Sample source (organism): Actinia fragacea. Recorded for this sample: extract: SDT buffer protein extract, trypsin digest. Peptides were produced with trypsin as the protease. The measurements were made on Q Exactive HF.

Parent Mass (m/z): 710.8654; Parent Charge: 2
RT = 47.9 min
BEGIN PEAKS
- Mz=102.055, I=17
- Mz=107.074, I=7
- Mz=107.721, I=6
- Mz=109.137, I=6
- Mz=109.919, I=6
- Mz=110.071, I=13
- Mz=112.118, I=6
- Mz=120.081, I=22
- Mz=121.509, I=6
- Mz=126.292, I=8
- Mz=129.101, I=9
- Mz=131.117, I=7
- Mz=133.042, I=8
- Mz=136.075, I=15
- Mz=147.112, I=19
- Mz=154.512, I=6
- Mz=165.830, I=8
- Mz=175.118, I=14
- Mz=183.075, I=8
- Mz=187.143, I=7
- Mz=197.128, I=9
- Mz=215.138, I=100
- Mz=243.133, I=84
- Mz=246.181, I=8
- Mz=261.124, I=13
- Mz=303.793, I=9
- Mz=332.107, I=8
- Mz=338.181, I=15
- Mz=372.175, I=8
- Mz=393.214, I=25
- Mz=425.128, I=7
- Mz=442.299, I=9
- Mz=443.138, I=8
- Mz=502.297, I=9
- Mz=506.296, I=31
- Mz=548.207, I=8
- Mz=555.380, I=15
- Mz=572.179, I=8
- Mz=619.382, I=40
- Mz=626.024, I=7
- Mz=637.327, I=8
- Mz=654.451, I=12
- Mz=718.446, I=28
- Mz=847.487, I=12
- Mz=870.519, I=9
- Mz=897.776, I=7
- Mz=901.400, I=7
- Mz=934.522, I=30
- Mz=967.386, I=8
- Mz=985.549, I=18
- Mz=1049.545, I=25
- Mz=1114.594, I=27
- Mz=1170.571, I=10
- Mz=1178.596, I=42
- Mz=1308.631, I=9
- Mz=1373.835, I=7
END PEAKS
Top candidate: LEEDSEVLLM[Oxidation]VK
Estimated probability: 99%
Other possibilities: none close
Modifications: oxidation on M10
Chemical formula: C61H105N13O23S
Monoisotopic mass: 1419.7167 Da
Error: -0.3 ppm
Share of listed intensity explained: 67%
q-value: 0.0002
Protein: Protein CutA homolog (LOC116297729, A0A6P8I2X6)
Position in protein: 78-89
Neutral mass: 1419.716 Da
Order taken from the database: L1-E2
Fragment ions: [(147.112, "y1"), (246.181, "y2"), (393.214, "y3"), (506.296, "y4"), (619.382, "y5"), (718.446, "y6"), (847.487, "y7"), (934.522, "y8"), (1049.545, "y9"), (1178.596, "y10"), (243.133, "b2"), (372.175, "b3"), (129.101, "y1-H2O"), (442.299, "y4-CH4SO"), (555.380, "y5-CH4SO"), (654.451, "y6-CH4SO"), (870.519, "y8-CH4SO"), (985.549, "y9-CH4SO"), (1114.594, "y10-CH4SO"), (215.138, "a2"), (261.124, "internal-LM[Oxidation]"), (332.107, "internal-EDS"), (102.055, "Imm-E")]